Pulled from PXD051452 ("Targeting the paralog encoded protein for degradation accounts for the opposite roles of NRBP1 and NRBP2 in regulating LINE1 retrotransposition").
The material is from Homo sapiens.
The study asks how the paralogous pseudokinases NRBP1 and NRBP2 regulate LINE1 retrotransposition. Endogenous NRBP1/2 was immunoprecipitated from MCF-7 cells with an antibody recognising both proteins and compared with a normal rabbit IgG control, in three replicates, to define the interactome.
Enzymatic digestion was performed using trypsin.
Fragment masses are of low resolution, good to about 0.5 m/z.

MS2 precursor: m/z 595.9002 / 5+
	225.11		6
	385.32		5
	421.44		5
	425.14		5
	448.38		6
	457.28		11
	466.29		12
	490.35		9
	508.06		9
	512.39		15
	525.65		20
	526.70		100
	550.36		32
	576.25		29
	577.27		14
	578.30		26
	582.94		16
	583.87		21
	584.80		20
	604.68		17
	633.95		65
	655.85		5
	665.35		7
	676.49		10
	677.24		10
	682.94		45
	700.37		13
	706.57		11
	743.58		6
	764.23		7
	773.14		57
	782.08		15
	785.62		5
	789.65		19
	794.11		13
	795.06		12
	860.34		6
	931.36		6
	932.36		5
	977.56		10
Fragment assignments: nothing assigned
Best hit: unidentified
Neutral mass: 2974.465 Da